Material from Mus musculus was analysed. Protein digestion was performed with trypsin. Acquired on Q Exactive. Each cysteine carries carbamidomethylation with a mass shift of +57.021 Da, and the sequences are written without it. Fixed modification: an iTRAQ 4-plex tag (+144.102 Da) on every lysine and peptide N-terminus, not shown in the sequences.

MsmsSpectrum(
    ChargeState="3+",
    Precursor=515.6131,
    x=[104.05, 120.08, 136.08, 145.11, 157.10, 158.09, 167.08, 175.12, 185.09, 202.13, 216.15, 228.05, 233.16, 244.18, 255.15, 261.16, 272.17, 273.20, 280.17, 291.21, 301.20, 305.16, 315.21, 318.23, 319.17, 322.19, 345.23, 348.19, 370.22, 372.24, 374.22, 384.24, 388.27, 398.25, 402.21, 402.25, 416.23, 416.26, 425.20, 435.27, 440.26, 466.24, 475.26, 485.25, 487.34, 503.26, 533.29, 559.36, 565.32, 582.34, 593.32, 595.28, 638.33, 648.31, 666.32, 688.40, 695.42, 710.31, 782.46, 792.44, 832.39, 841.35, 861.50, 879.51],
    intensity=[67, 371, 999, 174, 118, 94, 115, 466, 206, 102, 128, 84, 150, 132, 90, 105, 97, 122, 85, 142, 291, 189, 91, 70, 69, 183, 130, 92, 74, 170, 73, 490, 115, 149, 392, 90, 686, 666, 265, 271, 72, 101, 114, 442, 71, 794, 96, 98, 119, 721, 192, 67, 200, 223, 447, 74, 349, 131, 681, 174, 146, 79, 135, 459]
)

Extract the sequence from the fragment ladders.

Precursor m/z 515.6131 at 3+ works out to 1543.817 Da neutral mass.

The y series is read from the C-terminus and starts from water plus a proton (19.018):
y1 175.12: +156.10 = R
y2 322.19: +147.07 = F
y3 435.27: +113.08 = L/I
y4 582.34: +147.07 = F
y5 695.42: +113.08 = L/I
y6 782.46: +87.04 = S
y7 879.51: +97.05 = P
Last y ion to whole peptide (MH+): 665.31 = a stretch of undetermined residues

b ladder, starting at 1.007 for a proton, read from the N-terminus:
b1 202.13: +201.12 = G with the terminal +144.10
b2 301.20: +99.07 = V
b3 416.23: +115.03 = a mass that would fit D
b4 503.26: +87.03 = S
b5 666.32: +163.06 = Y

These steps get as far as GV<gap 115.03>SYPSLFLFR, leaving the gaps open. Each L may be isoleucine.

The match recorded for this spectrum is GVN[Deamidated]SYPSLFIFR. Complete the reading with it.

115.03: N[Deamidated], 115.027 by calculation
Whole peptide: calculated 1543.816 Da, measured 1543.817.

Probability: 99%
Fragment matches: 120.08 -> Imm-F | 136.08 -> Imm-Y | 145.11 -> whole tag | 157.10 -> int(PS-CO) | 158.09 -> y1-NH3 | 167.08 -> int(PS-H2O) | 175.12 -> y1 | 185.09 -> int(PS) | 202.13 -> b1 | 233.16 -> int(LF-CO) | 261.16 -> int(LF) | 273.20 -> a2 | 301.20 -> b2 | 305.16 -> y2-NH3 | 322.19 -> y2 | 348.19 -> int(SLF) | 416.23 -> b3 | 435.27 -> y3 | 440.26 -> y7^2+ | 475.26 -> a4 | 485.25 -> b4-H2O | 503.26 -> b4 | 582.34 -> y4 | 638.33 -> a5 | 648.31 -> b5-H2O | 666.32 -> b5 | 695.42 -> y5 | 782.46 -> y6 | 832.39 -> b7-H2O | 861.50 -> y7-H2O | 879.51 -> y7